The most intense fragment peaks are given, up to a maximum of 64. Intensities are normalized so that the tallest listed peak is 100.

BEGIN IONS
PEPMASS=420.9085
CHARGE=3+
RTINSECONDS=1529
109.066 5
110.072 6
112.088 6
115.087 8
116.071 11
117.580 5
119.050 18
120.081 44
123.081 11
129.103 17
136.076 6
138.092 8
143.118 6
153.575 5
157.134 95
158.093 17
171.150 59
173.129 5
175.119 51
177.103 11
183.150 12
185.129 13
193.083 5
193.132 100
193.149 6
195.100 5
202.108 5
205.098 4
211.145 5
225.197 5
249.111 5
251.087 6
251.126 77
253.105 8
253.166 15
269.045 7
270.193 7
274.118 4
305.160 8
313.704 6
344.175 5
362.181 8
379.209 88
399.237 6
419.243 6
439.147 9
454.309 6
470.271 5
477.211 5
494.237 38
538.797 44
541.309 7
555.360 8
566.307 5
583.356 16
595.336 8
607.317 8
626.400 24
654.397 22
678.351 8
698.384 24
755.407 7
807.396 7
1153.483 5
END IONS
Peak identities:
Imm-R-NH3	112.09
Imm-F	120.08
a2	157.13
y1-NH3	158.09
y1	175.12
internal-GF-CO	177.10
b2	185.13
internal-GF	205.10
internal-LR	270.19
y2-NH3	305.16
y3-NH3	362.18
y3	379.21
internal-LRE	399.24
b4	454.31
b9^2	470.27
y4-NH3	477.21
y4	494.24
y9^2	538.80
a5	555.36
b5	583.36
y10^2	595.34
y5	607.32
a6	626.40
b6	654.40
y6	678.35
y7	807.40
Sequence: ALLREALDGFR
Confidence: 0.99
Mods: none; Chemical formula: C56H93N17O16; Error: +4.0 ppm; Bond coverage: 9 of 10; Organism: Nitrospira moscoviensis; Neutral mass: 1259.704 Da; Residues the ladder does not order: L3-R4

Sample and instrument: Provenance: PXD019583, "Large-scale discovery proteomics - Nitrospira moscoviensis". Source species: Nitrospira moscoviensis. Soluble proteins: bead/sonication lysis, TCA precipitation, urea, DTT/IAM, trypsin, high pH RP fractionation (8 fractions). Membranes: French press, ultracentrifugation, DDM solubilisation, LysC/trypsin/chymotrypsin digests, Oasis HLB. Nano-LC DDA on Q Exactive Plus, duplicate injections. The peptides come from proteins digested with trypsin.